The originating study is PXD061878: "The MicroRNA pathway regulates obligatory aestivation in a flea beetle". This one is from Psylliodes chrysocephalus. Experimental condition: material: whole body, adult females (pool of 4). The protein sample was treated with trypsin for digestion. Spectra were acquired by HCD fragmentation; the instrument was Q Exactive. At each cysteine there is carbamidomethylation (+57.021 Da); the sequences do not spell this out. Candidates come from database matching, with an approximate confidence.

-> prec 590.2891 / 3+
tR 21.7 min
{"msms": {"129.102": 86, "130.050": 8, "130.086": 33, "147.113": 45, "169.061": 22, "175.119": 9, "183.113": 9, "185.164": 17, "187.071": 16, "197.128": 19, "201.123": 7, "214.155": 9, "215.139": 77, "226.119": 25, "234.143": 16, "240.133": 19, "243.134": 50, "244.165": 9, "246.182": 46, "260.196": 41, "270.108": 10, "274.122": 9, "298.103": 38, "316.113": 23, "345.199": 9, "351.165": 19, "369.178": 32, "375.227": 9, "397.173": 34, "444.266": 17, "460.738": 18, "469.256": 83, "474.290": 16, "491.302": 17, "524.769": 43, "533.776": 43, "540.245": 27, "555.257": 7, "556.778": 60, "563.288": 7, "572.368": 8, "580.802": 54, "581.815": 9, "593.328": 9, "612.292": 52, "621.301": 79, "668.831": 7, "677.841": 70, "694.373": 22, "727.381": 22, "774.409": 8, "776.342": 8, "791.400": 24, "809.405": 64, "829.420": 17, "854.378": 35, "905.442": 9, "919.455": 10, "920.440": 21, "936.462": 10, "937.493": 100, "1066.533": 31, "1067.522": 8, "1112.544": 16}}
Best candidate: EGEVIESGGHYHVEVK
Conf.: firm, 99%
Other contenders: none
Modified residues: none
Formula: C77H117N21O27
Calculated monoisotopic mass: 1767.8428 Da
Cleavages seen: 10 of 15
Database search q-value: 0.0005
From protein: non-specific serine/threonine protein kinase (PSYICH_LOCUS4557, A0A9P0CR31)
Location: 7735-7750
Protein's organism: Psylliodes chrysocephalus
Measured neutral mass: 1767.845 Da
Residues whose order the peaks leave open: E1-G2, S7-H10, Y11-H12
Peak assignments: 147.11 is y1; 246.18 is y2; 375.23 is y3; 474.29 is y4; 774.41 is y6; 1112.54 is y10; 556.78 is y10²⁺; 621.30 is y11²⁺; 677.84 is y12²⁺; 727.38 is y13²⁺; 187.07 is b2; 316.11 is b3; 129.10 is y1-H2O; 130.09 is y1-NH3; 612.29 is y11-H2O²⁺; 668.83 is y12-H2O²⁺; 169.06 is b2-H2O; 298.10 is b3-H2O; 397.17 is b4-H2O